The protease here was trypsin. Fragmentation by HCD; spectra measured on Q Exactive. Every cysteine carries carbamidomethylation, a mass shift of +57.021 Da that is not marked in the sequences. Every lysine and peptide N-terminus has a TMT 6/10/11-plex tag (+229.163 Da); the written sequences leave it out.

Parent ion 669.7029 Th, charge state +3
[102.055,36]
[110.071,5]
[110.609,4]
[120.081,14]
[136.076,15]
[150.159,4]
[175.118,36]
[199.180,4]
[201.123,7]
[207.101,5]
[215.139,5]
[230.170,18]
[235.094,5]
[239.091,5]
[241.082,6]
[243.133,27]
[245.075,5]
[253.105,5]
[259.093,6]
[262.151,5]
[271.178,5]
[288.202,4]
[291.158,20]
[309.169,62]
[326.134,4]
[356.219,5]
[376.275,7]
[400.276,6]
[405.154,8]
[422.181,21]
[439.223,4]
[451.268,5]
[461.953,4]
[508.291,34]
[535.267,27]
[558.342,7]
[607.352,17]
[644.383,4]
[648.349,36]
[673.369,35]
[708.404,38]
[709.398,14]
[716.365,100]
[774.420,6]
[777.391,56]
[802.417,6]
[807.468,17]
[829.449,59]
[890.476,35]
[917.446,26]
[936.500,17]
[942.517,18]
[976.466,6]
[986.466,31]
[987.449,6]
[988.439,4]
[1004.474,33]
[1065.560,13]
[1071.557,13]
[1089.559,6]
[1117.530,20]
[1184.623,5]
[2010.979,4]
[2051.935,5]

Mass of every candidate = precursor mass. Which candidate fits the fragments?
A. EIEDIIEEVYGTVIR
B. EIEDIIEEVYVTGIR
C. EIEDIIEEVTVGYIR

It is C, EIEDIIEEVTVGYIR. Tally of matched b and y ions: 10 for A, 10 for B and 13 for C.

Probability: 0.99
Fragment matches: 175.118 y1; 288.202 y2; 451.268 y3; 508.291 y4; 607.352 y5; 708.404 y6; 807.468 y7; 936.500 y8; 1065.560 y9; 716.365 b4; 829.449 b5; 942.517 b6; 1071.557 b7; 271.178 y2-NH3; 356.219 internal-IIE; 102.055 immonium E; 136.076 immonium Y; 230.170 tag ion
Likely co-fragmented peptide: GLGTDEDSLIEIICSR, charge 3, m/z 669.68; its peaks: 262.151 y2; 400.276 b2; 422.181 y3; 535.267 y4; 558.342 b4; 648.349 y5; 673.369 b5; 777.391 y6; 802.417 b6; 890.476 y7; 1004.474 b8